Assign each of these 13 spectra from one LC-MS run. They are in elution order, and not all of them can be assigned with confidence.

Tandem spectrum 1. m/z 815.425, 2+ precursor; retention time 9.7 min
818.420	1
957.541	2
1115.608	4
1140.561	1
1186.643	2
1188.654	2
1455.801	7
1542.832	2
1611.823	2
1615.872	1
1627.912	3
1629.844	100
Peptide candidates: {"SSPTAAGTPNKETAGLK": "90%"}
Organism: Homo sapiens
Specificity: one end was not made by the enzyme
Order not shown by the fragments: P3-A5, G7-T8, P9-K17
Interpreted peaks: prec = 1629.844; y15 = 1455.801; y11 = 1115.608; y9 = 957.541; y16 = 1542.832; y12 = 1186.643

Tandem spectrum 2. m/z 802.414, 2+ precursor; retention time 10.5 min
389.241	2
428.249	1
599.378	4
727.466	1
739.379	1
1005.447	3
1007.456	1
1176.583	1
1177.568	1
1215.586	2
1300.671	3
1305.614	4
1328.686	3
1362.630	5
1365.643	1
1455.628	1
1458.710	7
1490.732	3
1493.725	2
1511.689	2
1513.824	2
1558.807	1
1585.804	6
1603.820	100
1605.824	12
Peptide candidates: {"LK[Carbamidomethyl]EC[Carbamidomethyl]C[Carbamidomethyl]EKPLLEK": "25%", "LKE[Carbamidomethyl]C[Carbamidomethyl]C[Carbamidomethyl]EKPLLEK": "5%", "[Carbamidomethyl]-LKEC[Carbamidomethyl]C[Carbamidomethyl]EKPLLEK": "5%"}
The fragments leave the site open.
Interpreted peaks (first sequence): prec = 1603.820; y10 = 1305.614; y5 = 599.378; b10 = 1328.686; a10 = 1300.671; b7 = 1005.447; y11 = 1490.732; y3 = 389.241; b9 = 1215.586; y9 = 1176.583; b3 = 428.249; y6 = 727.466

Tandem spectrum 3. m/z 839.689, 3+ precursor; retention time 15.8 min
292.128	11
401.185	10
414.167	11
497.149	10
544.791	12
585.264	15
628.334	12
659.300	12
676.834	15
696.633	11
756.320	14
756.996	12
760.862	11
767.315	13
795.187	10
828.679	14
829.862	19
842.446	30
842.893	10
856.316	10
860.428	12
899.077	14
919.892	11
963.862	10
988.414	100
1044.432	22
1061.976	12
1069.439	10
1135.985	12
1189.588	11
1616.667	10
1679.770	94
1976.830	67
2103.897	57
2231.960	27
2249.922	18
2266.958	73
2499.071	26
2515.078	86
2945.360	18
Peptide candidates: {"SYYQSC[Carbamidomethyl]C[Carbamidomethyl]TDYTAEC[Carbamidomethyl]KPQVTR": "75%"}
Interpreted peaks: y16(2+) = 988.414; y18 = 2266.958; y17 = 2103.897; y18-NH3 = 2249.922; y11(2+) = 676.834; y18(3+) = 756.320; b3 = 414.167; y10 = 1189.588

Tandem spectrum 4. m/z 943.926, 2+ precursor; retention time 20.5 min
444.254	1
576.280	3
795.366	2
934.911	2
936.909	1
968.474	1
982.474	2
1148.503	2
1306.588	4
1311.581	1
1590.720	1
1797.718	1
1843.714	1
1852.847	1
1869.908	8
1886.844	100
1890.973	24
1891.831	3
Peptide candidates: {"[Carbamidomethyl]-TTC[Carbamidomethyl]WDGKLEYPTC[Carbamidomethyl]AK": "20%", "TTC[Carbamidomethyl]WDGK[Carbamidomethyl]LEYPTC[Carbamidomethyl]AK": "10%"}
The fragments leave the site open.
Interpreted peaks (first sequence): prec = 1886.844; y5 = 576.280; prec-H2O(2+) = 934.911; b9 = 1148.503; b10 = 1311.581

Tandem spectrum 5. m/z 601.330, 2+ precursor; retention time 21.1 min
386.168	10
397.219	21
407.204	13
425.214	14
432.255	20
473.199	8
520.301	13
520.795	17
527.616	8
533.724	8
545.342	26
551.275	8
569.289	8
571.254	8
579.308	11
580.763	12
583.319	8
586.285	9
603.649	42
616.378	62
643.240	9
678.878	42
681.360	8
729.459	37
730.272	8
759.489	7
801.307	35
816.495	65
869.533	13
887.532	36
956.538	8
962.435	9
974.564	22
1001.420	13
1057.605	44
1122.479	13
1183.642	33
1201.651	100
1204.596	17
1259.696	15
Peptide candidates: {"SGT[Dehydrated]SASLAISGLR": "70%", "S[Dehydrated]GTSASLAISGLR": "15%"}
The fragments leave the site open.
Organism: Homo sapiens
Interpreted peaks (first sequence): prec = 1201.651; y8 = 816.495; y6 = 616.378; y11 = 1057.605; y7 = 729.459; y9 = 887.532; y5 = 545.342; y10 = 974.564; y4 = 432.255; y11-NH3(2+) = 520.795; y11-H2O(2+) = 520.301; b5 = 386.168; b7 = 586.285; b6 = 473.199

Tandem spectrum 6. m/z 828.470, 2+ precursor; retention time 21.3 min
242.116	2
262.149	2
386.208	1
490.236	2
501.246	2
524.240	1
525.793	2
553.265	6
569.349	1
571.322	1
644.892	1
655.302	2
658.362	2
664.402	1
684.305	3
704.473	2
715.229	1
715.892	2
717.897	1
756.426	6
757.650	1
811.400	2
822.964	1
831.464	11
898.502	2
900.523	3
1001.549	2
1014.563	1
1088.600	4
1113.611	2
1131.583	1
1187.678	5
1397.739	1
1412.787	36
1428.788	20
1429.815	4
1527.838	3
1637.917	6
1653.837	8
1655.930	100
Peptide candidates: {"KVP[Oxidation]QVSTPTLVEVSR": "70%"}
Interpreted peaks: prec = 1655.930; y13 = 1428.788; b7 = 756.426; y11 = 1187.678; y10 = 1088.600; y8 = 900.523; y14 = 1527.838; y9 = 1001.549; y12(2+) = 658.362; y2 = 262.149; b10-NH3(2+) = 525.793; y5-H2O = 571.322

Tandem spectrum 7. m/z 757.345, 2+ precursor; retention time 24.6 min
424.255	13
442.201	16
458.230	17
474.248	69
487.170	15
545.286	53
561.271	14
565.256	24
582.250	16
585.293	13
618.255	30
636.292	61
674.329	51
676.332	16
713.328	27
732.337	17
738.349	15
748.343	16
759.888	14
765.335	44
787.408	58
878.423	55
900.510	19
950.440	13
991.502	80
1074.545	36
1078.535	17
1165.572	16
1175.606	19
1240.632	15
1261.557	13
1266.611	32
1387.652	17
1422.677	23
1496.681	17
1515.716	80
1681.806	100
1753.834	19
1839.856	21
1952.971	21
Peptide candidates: {"C[Carbamidomethyl]STSSLLEAC[Carbamidomethyl]T[Dehydrated]FR": "85%"}
Organism: Homo sapiens
Order not shown by the fragments: C1-S2, C10-R13
Interpreted peaks: y8 = 991.502; y5 = 636.292; y7 = 878.423; y6 = 765.335; y11 = 1266.611; b6-H2O = 618.255; y4 = 565.256; y9 = 1078.535; prec-H2O(2+) = 748.343; y10 = 1165.572

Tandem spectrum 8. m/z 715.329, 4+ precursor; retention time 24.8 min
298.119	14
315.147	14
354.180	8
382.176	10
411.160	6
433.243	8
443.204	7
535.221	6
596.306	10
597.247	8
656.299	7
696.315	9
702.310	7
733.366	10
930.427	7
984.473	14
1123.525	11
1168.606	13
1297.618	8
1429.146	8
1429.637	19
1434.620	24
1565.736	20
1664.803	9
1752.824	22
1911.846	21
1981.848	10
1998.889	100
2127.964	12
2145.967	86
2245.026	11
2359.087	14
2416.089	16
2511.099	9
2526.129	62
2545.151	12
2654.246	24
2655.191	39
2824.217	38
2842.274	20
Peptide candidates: none found

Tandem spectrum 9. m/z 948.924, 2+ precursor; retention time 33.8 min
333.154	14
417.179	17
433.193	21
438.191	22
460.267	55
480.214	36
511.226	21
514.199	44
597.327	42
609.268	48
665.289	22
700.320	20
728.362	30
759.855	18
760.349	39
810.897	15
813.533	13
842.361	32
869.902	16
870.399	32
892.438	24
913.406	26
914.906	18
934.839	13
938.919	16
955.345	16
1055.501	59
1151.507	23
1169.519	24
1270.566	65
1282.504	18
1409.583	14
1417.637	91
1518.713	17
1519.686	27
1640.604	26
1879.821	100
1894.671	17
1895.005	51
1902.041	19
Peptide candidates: {"ASGYTFTS[Formyl]YYMHWVR": "85%"}
Organism: Homo sapiens
Order not shown by the fragments: G3-Y4, S8-Y10, W13-R15
Interpreted peaks: y10 = 1417.637; y9 = 1270.566; y3 = 460.267; b6-H2O = 609.268; y4 = 597.327; b5 = 480.214; y13(2+) 13C = 870.399; y5 = 728.362; y14(2+) = 913.406; y8 = 1169.519; y8-H2O = 1151.507; y10-H2O(2+) = 700.320; b11-H2O = 1282.504; y11(2+) = 759.855; y11 = 1518.713; y13(2+) = 869.902

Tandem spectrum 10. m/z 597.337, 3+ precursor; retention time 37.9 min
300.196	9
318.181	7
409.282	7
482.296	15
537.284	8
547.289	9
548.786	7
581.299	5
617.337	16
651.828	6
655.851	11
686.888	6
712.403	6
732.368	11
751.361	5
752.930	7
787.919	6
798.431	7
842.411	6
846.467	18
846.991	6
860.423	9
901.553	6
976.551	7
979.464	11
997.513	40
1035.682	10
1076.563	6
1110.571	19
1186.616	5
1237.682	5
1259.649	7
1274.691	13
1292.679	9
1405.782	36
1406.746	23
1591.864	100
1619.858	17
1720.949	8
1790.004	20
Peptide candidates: {"VVS[Dehydrated]VLTVLHQDWLNGK": "60%", "VVSVLT[Dehydrated]VLHQDWLNGK": "20%"}
The fragments leave the site open.
Interpreted peaks (first sequence): y14 = 1591.864; y12-H2O = 1405.782; y12-NH3 = 1406.746; prec = 1790.004; y9 = 1110.571; y5 = 617.337; y8-H2O = 979.464; y11(2+) = 655.851; y6 = 732.368; y11-H2O = 1292.679; y7 = 860.423; y13-H2O(2+) = 752.930; y3 = 318.181; y14-NH3(2+) = 787.919; y7-H2O = 842.411

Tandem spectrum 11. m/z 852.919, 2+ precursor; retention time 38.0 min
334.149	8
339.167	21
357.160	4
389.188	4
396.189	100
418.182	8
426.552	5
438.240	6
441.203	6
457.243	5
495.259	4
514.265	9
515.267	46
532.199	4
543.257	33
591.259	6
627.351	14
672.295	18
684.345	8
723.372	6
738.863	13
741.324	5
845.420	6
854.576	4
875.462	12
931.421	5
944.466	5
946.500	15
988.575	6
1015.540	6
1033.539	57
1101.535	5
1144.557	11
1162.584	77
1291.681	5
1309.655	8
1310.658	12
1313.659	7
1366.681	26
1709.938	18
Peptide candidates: {"[Glu->pyro-Glu]-EVQGFESATFLGYFK": "75%"}
Interpreted peaks: b4 = 396.189; y10 = 1162.584; y9 = 1033.539; b5 = 543.257; y12 = 1366.681; b3 = 339.167; b6 = 672.295; y8 = 946.500; y5 = 627.351; y13-H2O(2+) = 738.863; y7 = 875.462; y11 13C = 1310.658; y10-H2O = 1144.557; y4 = 514.265; y11 = 1309.655; y9-H2O = 1015.540; y7(2+) = 438.240; b7-H2O = 741.324; y3 = 457.243; b9 = 931.421

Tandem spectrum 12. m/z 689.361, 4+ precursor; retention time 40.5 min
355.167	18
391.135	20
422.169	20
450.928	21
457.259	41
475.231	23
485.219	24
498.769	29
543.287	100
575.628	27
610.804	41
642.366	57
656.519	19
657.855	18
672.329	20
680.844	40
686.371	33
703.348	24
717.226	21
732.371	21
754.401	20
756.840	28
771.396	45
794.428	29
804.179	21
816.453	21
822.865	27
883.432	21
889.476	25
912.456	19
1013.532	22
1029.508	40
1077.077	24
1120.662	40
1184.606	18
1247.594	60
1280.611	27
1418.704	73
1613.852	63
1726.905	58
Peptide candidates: {"ERGPEEEHLGILGPVIWAEVGDT[Dehydrated]IR": "25%", "ERGPEEEHLGILGPVIWAEVGD[Dehydrated]TIR": "15%"}
The fragments leave the site open.
Interpreted peaks (first sequence): y5 = 543.287; b11 = 1247.594; b16 = 1726.905; y7 = 771.396; b12(2+) = 680.844; y19(3+) = 686.371; b12-NH3(2+) = 672.329

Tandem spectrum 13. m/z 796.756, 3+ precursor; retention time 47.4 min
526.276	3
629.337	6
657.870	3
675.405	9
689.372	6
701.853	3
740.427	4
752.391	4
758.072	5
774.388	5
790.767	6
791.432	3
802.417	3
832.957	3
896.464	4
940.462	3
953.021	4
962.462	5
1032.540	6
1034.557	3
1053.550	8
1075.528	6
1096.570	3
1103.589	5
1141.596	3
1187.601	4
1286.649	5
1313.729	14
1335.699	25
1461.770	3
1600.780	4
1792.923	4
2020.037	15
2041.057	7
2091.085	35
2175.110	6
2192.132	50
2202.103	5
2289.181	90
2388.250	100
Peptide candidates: {"VPTADLEDVLPLAEDITNILSK and a sodium ion in place of a proton (+21.982 Da), position not fixed by the fragments": "90%"}
Organism: Homo sapiens
Interpreted peaks: prec = 2388.250; y21 = 2289.181; y20 = 2192.132; y19 = 2091.085; y18 = 2020.037; y12 = 1313.729; y6 = 675.405; b10 = 1075.528; y20-NH3 = 2175.110; prec-H2O(3+) = 790.767; y9 = 1032.540; y10 = 1103.589; b9 = 962.462; y16(2+) = 896.464; b15 = 1600.780; y17(2+) = 953.021; y20(2+) = 1096.570

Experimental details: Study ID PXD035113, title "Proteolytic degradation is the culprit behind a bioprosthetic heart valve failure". The sample comes from Homo sapiens. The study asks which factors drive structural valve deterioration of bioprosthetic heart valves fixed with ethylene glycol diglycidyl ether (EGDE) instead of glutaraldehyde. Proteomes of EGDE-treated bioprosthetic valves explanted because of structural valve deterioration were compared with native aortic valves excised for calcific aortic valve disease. Digestion was done with trypsin. MS/MS acquired on maXis.